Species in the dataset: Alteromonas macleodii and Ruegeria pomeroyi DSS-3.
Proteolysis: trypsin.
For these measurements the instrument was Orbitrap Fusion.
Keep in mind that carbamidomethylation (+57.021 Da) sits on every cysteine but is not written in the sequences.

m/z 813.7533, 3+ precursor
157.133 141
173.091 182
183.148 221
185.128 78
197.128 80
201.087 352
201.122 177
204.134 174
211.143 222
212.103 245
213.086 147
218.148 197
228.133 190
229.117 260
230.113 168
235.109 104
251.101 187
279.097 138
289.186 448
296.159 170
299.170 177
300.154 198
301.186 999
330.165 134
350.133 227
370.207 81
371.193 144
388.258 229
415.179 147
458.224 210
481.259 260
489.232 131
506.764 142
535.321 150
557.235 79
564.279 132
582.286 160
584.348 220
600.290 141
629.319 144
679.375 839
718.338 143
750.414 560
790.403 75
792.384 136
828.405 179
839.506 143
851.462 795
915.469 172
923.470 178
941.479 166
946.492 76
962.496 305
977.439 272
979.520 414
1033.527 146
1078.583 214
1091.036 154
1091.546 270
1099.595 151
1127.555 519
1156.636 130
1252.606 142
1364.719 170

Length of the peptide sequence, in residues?
24 residues.

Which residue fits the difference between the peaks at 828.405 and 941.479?
It works out to 113.074, which fits leucine or isoleucine (L/I) (residue mass 113.084).

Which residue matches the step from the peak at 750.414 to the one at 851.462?
The two peaks differ by 101.048; this matches threonine (T), residue mass 101.048.

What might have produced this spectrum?
EALGQTLDLADYAVQTAGSFVAAK
Probability correct: 99%
Not ruled out: none

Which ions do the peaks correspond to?
157.133 internal AL-CO
173.091 a2+
185.128 internal AL
201.087 b2+
201.122 y2-NH3+
212.103 internal QT-H2O
218.148 y2+
228.133 internal VQ
229.117 internal LD
230.113 internal QT
235.109 internal YA
251.101 internal DY-CO
279.097 internal DY
289.186 y3+
296.159 b3-H2O+
299.170 internal LGQ
300.154 internal DLA
330.165 internal TLD
350.133 internal ADY
370.207 internal ALGQ
371.193 b4+
388.258 y4+
415.179 internal DLAD
481.259 y10-H2O++
535.321 y5+
582.286 b6-H2O+
600.290 b6+
679.375 y7+
750.414 y8+
828.405 b8+
851.462 y9+
923.470 b9-H2O+
941.479 b9+
962.496 y10-NH3+
979.520 y10+
1078.583 y11+
1127.555 b11+
Probable co-eluting peptide: DKVDPYMQPLYDALNDFLPGK [z=3] - y2+ 204.134, y3+ 301.186, b4+ 458.224, b6+ 718.338, y7+ 790.403, b8+ 977.439